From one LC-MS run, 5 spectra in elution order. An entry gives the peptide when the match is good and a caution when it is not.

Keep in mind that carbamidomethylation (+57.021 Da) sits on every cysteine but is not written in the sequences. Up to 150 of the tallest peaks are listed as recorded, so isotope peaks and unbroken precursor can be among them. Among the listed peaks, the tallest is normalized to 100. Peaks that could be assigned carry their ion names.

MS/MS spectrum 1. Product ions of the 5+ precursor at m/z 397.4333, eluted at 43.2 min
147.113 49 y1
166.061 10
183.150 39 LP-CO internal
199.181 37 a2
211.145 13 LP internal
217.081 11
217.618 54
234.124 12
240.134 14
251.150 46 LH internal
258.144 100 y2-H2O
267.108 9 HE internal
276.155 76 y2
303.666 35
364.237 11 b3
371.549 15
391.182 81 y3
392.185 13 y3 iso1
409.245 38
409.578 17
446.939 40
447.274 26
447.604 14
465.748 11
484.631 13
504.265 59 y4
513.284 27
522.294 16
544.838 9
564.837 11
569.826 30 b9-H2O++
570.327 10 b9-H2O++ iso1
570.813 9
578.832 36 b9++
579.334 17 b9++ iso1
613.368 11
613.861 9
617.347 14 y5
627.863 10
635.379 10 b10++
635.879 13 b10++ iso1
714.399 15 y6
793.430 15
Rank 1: ILHEHRIEKLPLIDEK, very strong
PTMs: none
Mass error: -0.6 ppm
Explained intensity: 61%
Residues whose order the peaks leave open: I1-H3, E4-K9

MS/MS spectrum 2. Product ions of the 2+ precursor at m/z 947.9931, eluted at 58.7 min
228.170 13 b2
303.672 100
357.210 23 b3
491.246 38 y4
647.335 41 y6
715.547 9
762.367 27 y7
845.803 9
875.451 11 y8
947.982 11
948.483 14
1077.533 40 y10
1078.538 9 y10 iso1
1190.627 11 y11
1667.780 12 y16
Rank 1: VKESGGFITTIDGVTQDK, strong
PTMs: none
Mass error: +1.7 ppm
Explained intensity: 61%
Residues whose order the peaks leave open: V1-K2, S4-F7, G13-V14, T15-K18

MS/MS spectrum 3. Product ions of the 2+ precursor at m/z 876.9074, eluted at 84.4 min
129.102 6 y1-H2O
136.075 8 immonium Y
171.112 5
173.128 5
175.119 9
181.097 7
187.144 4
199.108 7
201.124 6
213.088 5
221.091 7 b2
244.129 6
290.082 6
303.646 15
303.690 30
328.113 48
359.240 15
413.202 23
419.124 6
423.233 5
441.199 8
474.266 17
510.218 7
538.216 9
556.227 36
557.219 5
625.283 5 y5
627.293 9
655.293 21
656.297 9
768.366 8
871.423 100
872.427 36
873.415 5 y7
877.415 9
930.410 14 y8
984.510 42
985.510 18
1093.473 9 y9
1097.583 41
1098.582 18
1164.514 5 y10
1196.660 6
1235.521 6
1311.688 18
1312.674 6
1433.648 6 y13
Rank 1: YGVPTAAYGTFSDFEK, strong
PTMs: none
Mass error: -2.3 ppm
Explained intensity: 9%
Residues whose order the peaks leave open: Y1-G2, P4-A6, T10-F11, S12-K16

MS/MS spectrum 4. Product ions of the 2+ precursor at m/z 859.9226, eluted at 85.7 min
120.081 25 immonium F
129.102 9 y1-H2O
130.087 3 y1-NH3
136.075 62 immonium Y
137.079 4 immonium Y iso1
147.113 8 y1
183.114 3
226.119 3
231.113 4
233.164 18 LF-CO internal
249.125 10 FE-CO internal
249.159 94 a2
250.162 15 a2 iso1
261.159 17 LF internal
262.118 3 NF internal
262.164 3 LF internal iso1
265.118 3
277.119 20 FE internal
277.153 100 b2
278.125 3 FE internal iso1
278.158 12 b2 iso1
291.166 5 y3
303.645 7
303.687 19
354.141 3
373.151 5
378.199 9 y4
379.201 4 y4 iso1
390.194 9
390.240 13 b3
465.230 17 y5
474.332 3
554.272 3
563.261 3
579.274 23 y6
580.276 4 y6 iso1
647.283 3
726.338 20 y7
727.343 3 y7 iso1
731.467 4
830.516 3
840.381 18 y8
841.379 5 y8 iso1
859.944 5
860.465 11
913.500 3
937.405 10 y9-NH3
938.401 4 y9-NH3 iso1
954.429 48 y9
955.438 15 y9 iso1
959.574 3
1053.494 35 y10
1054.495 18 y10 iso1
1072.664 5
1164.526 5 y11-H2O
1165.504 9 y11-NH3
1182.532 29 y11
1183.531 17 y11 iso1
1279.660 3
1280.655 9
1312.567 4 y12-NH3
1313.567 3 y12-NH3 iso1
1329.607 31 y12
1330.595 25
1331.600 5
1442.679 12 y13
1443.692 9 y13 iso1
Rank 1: LYLFEVNNFNSSGSK, very strong
PTMs: none
Mass error: -0.3 ppm
Explained intensity: 85%
Residues whose order the peaks leave open: L1-Y2, G13-S14

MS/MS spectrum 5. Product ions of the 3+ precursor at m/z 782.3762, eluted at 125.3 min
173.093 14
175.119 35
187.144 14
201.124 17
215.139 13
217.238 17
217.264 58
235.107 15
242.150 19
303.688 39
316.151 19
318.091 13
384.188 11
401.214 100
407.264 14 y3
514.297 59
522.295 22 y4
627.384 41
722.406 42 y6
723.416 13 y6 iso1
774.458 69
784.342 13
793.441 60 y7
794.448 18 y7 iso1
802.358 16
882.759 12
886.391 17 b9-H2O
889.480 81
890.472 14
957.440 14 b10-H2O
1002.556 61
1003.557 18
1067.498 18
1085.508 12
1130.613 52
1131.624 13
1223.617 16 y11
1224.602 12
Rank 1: WGVACGTATAFSDDLASIDFIK, weak

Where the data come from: Sample: Streptococcus mutans serotype C. The sample: material: cytoplasmic membrane; medium: Terleckyj defined medium; genotype: wild type. enzyme=trypsin. For these measurements the instrument was Q Exactive HF.